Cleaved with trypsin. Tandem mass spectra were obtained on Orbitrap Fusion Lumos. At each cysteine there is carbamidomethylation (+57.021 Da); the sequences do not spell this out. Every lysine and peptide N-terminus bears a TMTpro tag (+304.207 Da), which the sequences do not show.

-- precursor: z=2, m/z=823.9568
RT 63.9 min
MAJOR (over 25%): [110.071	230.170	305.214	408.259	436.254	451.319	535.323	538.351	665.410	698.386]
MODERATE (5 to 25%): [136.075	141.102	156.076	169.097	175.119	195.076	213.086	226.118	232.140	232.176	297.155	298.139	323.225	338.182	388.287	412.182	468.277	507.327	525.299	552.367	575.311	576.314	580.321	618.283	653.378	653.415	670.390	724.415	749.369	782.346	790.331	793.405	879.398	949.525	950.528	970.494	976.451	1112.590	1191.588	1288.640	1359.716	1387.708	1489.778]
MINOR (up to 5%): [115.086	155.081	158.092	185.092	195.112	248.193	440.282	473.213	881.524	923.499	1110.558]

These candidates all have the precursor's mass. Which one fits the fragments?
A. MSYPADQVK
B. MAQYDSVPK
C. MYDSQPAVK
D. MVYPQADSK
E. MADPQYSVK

Choose D, MVYPQADSK.

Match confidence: 99%
Identified fragments: 136.075 (immonium Y) | 226.118 (internal PQ) | 297.155 (internal PQA) | 305.214 (intact tag) | 408.259 (a(1)) | 412.182 (internal PQAD) | 436.254 (b(1)) | 451.319 (y(1)) | 507.327 (a(2)) | 535.323 (b(2)) | 538.351 (y(2)) | 653.378 (y(3)) | 670.390 (a(3)) | 698.386 (b(3)) | 724.415 (y(4)) | 923.499 (b(5)) | 949.525 (y(6)) | 1112.590 (y(7))